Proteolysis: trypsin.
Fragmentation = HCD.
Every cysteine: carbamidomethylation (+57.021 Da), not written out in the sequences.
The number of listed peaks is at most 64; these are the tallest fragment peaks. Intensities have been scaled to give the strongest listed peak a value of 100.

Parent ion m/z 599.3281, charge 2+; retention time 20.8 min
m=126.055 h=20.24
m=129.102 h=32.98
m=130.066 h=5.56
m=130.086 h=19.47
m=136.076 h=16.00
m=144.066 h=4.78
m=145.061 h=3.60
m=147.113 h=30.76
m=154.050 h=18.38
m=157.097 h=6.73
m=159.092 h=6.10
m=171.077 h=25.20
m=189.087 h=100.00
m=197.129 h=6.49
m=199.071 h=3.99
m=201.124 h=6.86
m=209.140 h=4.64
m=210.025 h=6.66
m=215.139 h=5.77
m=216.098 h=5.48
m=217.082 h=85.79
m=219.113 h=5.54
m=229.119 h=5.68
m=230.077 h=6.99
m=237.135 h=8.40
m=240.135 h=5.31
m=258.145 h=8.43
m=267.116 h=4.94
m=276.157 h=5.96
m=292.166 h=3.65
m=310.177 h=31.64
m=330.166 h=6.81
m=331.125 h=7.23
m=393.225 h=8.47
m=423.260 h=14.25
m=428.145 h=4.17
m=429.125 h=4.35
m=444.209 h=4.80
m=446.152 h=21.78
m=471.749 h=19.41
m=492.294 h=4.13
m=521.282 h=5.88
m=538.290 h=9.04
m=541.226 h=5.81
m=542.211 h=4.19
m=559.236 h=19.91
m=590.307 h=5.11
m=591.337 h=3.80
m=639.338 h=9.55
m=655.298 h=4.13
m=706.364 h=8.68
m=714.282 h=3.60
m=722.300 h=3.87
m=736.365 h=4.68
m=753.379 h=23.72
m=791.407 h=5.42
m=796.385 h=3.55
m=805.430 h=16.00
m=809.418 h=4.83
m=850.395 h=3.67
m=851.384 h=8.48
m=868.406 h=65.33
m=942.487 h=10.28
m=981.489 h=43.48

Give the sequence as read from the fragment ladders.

From precursor m/z 599.3281 and charge 2+, the neutral mass comes to 1196.642 Da.

In the y series, reading runs from the C-terminus and begins at water plus a proton (19.018):
y1 147.113: +128.095 = K
y2 276.157: +129.044 = E
y ion 591.337: +315.180 = a gap that this step does not resolve
y ion 706.364: +115.027 = D
y ion 805.430: +99.066 = V
y ion 942.487: +137.057 = H
From the last y ion up to MH+: 255.16 = tentatively R + V, order unknown

b ions, from the N-terminus, starting at a proton (1.007):
b ion 157.097: +156.090 = tentatively R, or G + V, order unknown
b ion 393.225: +236.128 = tentatively H + V, order unknown
b ion 492.294: +99.069 = V
b ion 809.418: +317.124 = tentatively M + W, order unknown
Step from the final b ion to the whole peptide (MH+ - H2O): 370.22 = a gap that this step does not resolve

Joining the ladders at b 157.097 and y 942.487: 99.07 = V
Joining the ladders at b 809.418 and y 591.337: 202.10 = a mass that would fit T + T
Joining the ladders at b 809.418 and y 276.157: 113.08 = L/I

These steps get as far as {156.090}VHVD{202.10}LEK, leaving the gaps open. Mass does not tell L from I, so L stands for either.

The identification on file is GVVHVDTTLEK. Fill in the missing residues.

156.090: GV, 156.090 by calculation
202.10: TT, 202.095 by calculation
The peptide's calculated mass is 1196.640 Da.

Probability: 99%
Annotated peaks: 147.113 [y1] | 276.157 [y2] | 591.337 [y5] | 706.364 [y6] | 805.430 [y7] | 942.487 [y8] | 471.749 [y8^2] | 521.282 [y9^2] | 157.097 [b2] | 393.225 [b4] | 492.294 [b5] | 809.418 [b8] | 130.086 [y1-NH3] | 258.145 [y2-H2O] | 791.407 [b8-H2O] | 129.102 [a2]
Further peaks fit a co-eluting peptide: SEIDNTDIYK, charge 2, m/z 599.29; its peaks: 217.082 [b2] | 310.177 [y2] | 330.166 [b3] | 423.260 [y3] | 538.290 [y4] | 559.236 [b5] | 639.338 [y5] | 753.379 [y6] | 868.406 [y7] | 981.489 [y8]